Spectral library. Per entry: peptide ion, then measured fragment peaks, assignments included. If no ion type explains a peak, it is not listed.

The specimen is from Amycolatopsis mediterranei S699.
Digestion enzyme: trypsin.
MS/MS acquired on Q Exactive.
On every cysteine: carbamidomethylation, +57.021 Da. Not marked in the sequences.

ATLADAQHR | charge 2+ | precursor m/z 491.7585
84.045 12 imm. Q-NH3
86.097 88 imm. L/I
110.072 16 imm. H
145.098 13 a2+
173.093 13 b2+
175.119 41 y1+
268.165 13 b3-H2O+
511.273 20 y4+
626.298 52 y5+
697.334 100 y6+
810.416 39 y7+
Reliability: 0.99

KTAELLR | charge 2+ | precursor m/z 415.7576
74.061 6 imm. T
84.045 7 imm. E-H2O
84.081 100 imm. K-NH3
86.097 49 imm. L/I
101.108 6 a1+
158.092 4 y1-NH3+
175.119 29 y1+
401.288 8 y3+
406.752 6 parent-H2O++
407.247 9 parent-NH3++
530.330 6 y4+
601.366 30 y5+
684.404 4 y6-H2O+
702.416 39 y6+
Reliability: 0.99

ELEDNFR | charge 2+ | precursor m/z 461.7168
84.045 26 imm. E-H2O
86.097 100 imm. L/I
102.055 34 a1+
120.081 8 imm. F
175.119 24 y1+
215.138 61 a2+
225.123 14 b2-H2O+
243.133 5 b2+
322.186 13 y2+
419.202 6 y3-NH3+
436.229 22 y3+
534.225 7 y4-NH3+
551.256 31 y4+
662.288 16 y5-H2O+
680.297 45 y5+
Reliability: 0.99

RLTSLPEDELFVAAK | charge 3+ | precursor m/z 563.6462
120.081 20 imm. F
129.102 26 y1-H2O+
147.112 17 y1+
199.108 16 int. PE-CO
218.150 13 y2+
227.102 16 int. PE
245.077 5 int. ED
289.188 22 y3+
342.130 17 int. PED
388.256 14 y4+
440.263 10 b4-H2O+
458.269 37 b4+
471.168 6 int. PEDE
535.322 23 y5+
543.361 57 a5+
550.784 4 y10-H2O++
559.787 22 y10++
571.355 100 b5+
648.407 13 y6+
777.450 10 y7+
892.472 24 y8+
912.473 14 b8+
1021.513 14 y9+
1041.521 11 b9+
Reliability: 0.99